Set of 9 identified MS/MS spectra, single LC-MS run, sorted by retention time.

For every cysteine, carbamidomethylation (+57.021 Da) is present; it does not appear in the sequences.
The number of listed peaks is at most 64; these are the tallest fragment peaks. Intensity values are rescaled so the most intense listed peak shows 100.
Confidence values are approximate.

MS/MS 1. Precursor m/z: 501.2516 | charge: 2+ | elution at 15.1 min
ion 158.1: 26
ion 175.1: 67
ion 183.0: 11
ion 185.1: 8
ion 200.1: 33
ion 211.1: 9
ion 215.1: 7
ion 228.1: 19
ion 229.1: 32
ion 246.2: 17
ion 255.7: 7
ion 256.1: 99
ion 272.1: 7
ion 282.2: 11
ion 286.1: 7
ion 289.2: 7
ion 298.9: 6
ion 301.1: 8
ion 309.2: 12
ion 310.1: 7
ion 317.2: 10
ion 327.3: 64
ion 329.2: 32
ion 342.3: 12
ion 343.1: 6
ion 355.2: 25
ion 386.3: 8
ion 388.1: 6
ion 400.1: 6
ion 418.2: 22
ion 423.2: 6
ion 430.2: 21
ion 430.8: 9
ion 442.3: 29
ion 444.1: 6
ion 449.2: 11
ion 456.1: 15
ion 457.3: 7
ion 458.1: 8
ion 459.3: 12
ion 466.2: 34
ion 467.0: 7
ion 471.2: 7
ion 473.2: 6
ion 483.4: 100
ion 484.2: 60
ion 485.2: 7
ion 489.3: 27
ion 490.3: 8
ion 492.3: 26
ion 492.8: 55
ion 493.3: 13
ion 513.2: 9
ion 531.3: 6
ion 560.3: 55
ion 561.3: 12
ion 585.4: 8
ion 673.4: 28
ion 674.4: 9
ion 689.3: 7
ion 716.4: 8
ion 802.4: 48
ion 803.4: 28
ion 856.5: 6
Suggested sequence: AQEIAAENR
Reliability: 0.99
What each peak is: 175.1 y1 | 289.2 y2 | 418.2 y3 | 489.3 y4 | 560.3 y5 | 673.4 y6 | 802.4 y7 | 200.1 b2 | 329.2 b3 | 442.3 b4 | 513.2 b5 | 158.1 y1-NH3 | 272.1 y2-NH3 | 400.1 y3-H2O | 471.2 y4-H2O | 183.0 b2-NH3 | 301.1 a3 | 492.3 p-H2O++ | 490.3 y4 M+1 | 561.3 y5 M+1 | 674.4 y6 M+1 | 803.4 y7 M+1

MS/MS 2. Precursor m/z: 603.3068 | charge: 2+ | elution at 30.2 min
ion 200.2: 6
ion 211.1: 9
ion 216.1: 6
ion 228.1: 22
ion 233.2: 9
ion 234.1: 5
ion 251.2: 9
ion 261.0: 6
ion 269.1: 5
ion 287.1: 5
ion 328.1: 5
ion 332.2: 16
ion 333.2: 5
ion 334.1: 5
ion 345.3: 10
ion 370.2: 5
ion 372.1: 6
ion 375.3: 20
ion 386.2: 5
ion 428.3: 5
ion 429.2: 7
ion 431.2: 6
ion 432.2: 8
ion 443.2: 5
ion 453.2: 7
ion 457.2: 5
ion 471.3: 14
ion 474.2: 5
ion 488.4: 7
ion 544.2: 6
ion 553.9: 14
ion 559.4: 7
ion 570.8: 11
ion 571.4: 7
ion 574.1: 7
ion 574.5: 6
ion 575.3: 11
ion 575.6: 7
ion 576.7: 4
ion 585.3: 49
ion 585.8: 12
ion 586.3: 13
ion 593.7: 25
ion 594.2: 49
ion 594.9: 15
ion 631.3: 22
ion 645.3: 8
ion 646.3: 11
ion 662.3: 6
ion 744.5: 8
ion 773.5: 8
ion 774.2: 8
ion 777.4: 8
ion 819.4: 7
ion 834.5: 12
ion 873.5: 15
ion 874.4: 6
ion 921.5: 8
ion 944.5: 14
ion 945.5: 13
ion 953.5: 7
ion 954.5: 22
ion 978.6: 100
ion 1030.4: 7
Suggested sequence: VQGSGDSSLTVR
Reliability: 0.99
What each peak is: 375.3 y3 | 488.4 y4 | 575.3 y5 | 662.3 y6 | 332.2 y6++ | 777.4 y7 | 834.5 y8 | 921.5 y9 | 978.6 y10 | 553.9 y11++ | 228.1 b2 | 372.1 b4 | 429.2 b5 | 544.2 b6 | 631.3 b7 | 471.3 y4-NH3 | 645.3 y6-NH3 | 211.1 b2-NH3 | 200.2 a2 | 594.2 p-H2O++

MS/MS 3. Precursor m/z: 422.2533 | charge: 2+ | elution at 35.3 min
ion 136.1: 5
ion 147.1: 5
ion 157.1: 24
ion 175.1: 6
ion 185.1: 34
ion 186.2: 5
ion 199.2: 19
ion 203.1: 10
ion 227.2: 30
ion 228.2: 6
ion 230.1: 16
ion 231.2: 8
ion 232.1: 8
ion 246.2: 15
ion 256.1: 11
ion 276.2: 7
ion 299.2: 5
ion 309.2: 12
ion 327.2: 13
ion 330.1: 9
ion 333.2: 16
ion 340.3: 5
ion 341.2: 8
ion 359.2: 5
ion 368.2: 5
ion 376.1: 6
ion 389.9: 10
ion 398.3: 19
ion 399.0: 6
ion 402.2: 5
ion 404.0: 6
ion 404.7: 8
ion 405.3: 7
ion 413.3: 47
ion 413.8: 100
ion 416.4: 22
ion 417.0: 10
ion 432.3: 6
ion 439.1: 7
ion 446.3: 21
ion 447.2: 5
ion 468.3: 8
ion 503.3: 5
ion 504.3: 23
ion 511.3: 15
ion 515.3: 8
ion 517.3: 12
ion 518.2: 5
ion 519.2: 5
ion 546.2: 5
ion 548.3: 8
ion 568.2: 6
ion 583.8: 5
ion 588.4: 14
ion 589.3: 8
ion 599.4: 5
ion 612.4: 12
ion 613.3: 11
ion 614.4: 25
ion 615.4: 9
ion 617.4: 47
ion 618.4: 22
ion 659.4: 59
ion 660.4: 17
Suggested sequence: AIAAAISAR
Reliability: 0.99
What each peak is: 175.1 y1 | 246.2 y2 | 333.2 y3 | 446.3 y4 | 517.3 y5 | 588.4 y6 | 659.4 y7 | 185.1 b2 | 256.1 b3 | 327.2 b4 | 398.3 b5 | 511.3 b6 | 309.2 b4-H2O | 299.2 a4 | 157.1 a2 or y1-H2O | 413.3 p-H2O++ | 447.2 y4 M+1 | 518.2 y5 M+1 | 660.4 y7 M+1

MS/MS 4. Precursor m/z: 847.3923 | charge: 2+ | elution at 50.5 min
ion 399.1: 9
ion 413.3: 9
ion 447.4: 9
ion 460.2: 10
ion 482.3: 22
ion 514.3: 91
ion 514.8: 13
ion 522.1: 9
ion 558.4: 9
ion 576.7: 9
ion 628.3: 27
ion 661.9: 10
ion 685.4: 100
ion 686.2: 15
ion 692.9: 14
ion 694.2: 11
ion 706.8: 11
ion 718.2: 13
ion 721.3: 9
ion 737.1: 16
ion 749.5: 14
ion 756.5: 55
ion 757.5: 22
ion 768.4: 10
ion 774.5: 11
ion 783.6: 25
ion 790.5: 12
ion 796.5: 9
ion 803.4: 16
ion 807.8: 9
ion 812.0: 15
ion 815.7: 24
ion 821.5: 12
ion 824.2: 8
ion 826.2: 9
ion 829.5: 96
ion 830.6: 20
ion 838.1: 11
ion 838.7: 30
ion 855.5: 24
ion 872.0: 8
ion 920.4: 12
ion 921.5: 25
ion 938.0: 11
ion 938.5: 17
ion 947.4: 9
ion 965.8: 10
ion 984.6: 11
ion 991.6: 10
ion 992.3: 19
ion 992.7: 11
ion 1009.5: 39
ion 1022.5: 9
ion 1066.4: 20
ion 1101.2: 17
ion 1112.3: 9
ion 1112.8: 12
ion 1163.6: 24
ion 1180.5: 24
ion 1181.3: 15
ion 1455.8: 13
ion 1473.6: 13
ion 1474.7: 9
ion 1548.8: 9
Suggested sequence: GTFM[Oxidation]EEQVAGNPNVGK
Reliability: 0.90
What each peak is: 514.3 y5 | 628.3 y6 | 685.4 y7 | 756.5 y8 | 855.5 y9 | 768.4 y14++ | 938.5 b8 | 1009.5 b9 | 1066.4 b10 | 1180.5 b11 | 920.4 b8-H2O | 992.3 b9-NH3 | 1473.6 b14-NH3 | 838.7 p-H2O++ | 686.2 y7 M+1 | 757.5 y8 M+1 | 1181.3 b11 M+1 | 1474.7 b14-NH3 M+1

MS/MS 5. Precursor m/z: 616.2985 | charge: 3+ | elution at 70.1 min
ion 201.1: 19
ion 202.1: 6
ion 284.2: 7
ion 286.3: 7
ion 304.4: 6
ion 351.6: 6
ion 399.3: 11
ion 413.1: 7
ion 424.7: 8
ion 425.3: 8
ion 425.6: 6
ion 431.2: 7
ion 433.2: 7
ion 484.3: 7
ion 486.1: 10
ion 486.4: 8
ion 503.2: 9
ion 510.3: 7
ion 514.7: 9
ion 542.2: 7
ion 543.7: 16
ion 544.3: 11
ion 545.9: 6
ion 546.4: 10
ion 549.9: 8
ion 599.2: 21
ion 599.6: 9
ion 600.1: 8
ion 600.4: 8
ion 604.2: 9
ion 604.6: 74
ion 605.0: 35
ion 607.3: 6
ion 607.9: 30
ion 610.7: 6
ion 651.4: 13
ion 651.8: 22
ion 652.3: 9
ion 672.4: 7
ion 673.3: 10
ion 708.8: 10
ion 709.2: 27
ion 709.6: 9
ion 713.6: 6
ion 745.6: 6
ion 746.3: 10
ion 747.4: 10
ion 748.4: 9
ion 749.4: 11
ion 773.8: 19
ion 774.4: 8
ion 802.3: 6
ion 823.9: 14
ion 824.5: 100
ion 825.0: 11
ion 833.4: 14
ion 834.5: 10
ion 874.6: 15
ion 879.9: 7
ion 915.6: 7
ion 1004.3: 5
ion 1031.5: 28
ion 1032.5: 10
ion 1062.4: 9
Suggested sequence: VTTEDPIQDFRPDTGR
Reliability: 0.99
What each peak is: 651.4 y11++ | 709.2 y12++ | 773.8 y13++ | 823.9 y14++ | 874.6 y15++ | 201.1 b2 | 284.2 b3-H2O | 413.1 b4-H2O | 546.4 y9++ or b5

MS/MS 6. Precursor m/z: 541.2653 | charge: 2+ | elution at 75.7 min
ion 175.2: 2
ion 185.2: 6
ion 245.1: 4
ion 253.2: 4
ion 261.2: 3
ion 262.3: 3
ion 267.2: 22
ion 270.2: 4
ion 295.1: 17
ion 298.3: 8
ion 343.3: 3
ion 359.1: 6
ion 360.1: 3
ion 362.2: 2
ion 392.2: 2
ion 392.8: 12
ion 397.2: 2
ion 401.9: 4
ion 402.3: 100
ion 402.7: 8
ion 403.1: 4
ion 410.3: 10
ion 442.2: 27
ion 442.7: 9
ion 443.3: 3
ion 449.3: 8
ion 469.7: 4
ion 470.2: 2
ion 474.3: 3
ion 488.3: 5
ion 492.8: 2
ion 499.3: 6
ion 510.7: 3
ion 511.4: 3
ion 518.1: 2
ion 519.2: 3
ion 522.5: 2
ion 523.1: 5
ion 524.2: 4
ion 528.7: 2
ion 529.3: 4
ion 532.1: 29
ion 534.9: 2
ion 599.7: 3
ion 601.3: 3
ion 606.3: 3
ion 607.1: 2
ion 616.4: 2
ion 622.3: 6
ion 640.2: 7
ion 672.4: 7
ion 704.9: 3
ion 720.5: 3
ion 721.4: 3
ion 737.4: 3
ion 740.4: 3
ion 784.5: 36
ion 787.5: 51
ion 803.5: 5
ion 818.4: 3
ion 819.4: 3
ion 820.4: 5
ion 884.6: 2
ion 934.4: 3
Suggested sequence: FFDETPLGR
Reliability: 0.99
What each peak is: 175.2 y1 | 442.2 y4 | 672.4 y6 | 787.5 y7 | 295.1 b2 | 410.3 b3 | 640.2 b5 | 737.4 b6 | 392.2 b3-H2O | 622.3 b5-H2O | 267.2 a2 | 532.1 p-H2O++

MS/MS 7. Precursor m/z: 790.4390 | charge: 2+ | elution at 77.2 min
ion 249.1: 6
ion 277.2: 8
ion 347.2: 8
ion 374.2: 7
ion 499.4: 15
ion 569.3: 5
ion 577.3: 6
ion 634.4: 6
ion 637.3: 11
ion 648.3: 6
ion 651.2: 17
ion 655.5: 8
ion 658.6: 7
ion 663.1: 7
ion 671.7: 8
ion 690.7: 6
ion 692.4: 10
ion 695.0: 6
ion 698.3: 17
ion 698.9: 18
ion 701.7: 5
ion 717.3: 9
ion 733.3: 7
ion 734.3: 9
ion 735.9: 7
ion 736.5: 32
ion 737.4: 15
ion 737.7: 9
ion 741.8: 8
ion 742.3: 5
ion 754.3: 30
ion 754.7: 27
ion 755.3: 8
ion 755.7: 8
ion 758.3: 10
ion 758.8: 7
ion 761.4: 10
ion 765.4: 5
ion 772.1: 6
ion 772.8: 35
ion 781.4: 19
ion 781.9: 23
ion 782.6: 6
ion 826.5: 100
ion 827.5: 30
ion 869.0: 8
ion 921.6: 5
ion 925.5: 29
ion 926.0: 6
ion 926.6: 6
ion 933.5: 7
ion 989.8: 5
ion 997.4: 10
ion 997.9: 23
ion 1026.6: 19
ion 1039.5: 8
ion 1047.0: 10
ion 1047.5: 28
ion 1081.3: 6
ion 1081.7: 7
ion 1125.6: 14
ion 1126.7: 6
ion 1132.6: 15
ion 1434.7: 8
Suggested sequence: LGQGVSLVPTEPGAVR
Reliability: 0.90
What each peak is: 499.4 y5 | 826.5 y8 | 925.5 y9 | 1125.6 y11 | 655.5 b7 | 754.3 b8 | 1081.7 b11 | 637.3 b7-H2O | 736.5 b8-H2O | 781.4 p-H2O++ | 827.5 y8 M+1 | 1126.7 y11 M+1

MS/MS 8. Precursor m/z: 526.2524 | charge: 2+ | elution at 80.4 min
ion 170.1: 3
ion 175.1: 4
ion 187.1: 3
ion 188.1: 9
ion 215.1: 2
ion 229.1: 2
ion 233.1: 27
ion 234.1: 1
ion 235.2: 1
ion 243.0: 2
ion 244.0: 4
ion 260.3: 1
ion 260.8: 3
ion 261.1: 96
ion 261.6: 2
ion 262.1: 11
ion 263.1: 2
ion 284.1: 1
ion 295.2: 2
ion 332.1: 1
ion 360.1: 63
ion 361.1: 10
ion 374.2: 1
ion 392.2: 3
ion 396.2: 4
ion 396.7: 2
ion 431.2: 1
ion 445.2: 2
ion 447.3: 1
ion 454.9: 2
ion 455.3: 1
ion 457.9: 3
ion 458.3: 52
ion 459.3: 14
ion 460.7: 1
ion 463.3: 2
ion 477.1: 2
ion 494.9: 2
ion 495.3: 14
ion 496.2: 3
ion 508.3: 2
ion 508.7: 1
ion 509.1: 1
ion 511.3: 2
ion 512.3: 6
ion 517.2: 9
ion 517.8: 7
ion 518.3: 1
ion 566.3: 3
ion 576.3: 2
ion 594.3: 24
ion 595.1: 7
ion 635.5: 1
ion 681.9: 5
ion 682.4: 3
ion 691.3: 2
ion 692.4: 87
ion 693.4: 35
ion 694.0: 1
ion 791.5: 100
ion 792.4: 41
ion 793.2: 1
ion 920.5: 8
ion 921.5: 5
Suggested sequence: MEVYAPWR
Reliability: 0.99
What each peak is: 175.1 y1 | 458.3 y3 | 692.4 y5 | 791.5 y6 | 396.2 y6++ | 920.5 y7 | 261.1 b2 | 360.1 b3 | 594.3 b5 | 512.3 y4-NH3 | 243.0 b2-H2O | 576.3 b5-H2O | 233.1 a2 | 495.3 a4 | 566.3 a5 | 517.2 p-H2O++ | 459.3 y3 M+1 | 595.1 b5 M+1 | 693.4 y5 M+1 | 792.4 y6 M+1 | 921.5 y7 M+1

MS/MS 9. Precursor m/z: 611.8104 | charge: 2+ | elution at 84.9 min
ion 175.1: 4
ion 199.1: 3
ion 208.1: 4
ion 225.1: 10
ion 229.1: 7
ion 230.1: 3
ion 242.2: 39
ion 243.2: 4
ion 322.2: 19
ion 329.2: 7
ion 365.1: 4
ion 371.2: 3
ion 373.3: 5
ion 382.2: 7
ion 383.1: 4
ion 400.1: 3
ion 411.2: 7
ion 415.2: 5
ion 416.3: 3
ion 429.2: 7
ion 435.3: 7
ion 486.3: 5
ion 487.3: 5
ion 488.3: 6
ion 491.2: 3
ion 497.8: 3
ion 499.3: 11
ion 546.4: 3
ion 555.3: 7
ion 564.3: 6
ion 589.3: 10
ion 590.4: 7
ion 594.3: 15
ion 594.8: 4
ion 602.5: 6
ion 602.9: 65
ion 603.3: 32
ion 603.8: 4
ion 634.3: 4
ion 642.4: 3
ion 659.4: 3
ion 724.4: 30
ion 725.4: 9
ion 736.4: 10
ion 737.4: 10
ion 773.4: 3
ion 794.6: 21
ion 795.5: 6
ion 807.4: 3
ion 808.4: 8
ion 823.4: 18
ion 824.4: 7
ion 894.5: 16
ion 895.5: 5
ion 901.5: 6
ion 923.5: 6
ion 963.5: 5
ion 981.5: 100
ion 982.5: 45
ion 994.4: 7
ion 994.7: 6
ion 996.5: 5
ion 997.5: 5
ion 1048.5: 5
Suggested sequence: LQSAVCELFR
Reliability: 0.99
What each peak is: 175.1 y1 | 322.2 y2 | 435.3 y3 | 564.3 y4 | 724.4 y5 | 823.4 y6 | 894.5 y7 | 981.5 y8 | 555.3 y9++ | 242.2 b2 | 329.2 b3 | 499.3 b5 | 659.4 b6 | 901.5 b8 | 1048.5 b9 | 963.5 y8-H2O | 225.1 b2-NH3 | 382.2 b4-H2O | 642.4 b6-NH3 | 602.9 p-H2O++ | 725.4 y5 M+1 | 824.4 y6 M+1 | 895.5 y7 M+1 | 982.5 y8 M+1

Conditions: Biological source: Prymnesium parvum. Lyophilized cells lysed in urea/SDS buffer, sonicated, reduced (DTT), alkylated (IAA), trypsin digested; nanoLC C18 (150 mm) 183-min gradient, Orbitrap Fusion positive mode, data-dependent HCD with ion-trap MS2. Sample details: strain: 12B1; material: lyophilized cell pellet; extract: tryptic peptides (urea/SDS lysate). The digestion used trypsin. Which instrument and fragmentation? Orbitrap Fusion and CID. Fragment masses are of low resolution, good to about 0.5 m/z.